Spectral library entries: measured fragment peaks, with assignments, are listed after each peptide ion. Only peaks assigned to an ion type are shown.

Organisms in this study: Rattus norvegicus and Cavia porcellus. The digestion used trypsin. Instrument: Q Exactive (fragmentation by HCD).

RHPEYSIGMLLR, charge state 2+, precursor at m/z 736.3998
	110.072, 48 Imm-H
	112.088, 33 Imm-R-NH3
	157.109, 48 y(1)-H2O+
	158.093, 20 y(1)-NH3+
	175.120, 77 y(1)+
	227.104, 16 int(PE)
	235.120, 32 int(HP)
	266.173, 9 a(2)+
	271.178, 17 y(2)-NH3+
	277.142, 39 b(2)-NH3+
	294.169, 18 b(2)+
	470.737, 20 b(8)++
	520.265, 14 b(4)+
	649.344, 13 b(11)++
	727.885, 22 parent-NH3++
	728.388, 33 parent-NH3++ isotope
	770.358, 12 b(6)+
	789.463, 12 y(7)+
	940.467, 24 b(8)+
	952.535, 30 y(8)+
	1043.510, 11 a(9)+
	1071.505, 16 b(9)+
	1081.576, 12 y(9)+
	1156.590, 14 a(10)+
	1178.628, 100 y(10)+
	1184.593, 9 b(10)+
	1297.675, 11 b(11)+
	1315.683, 37 y(11)+
Confidence in the match: 99%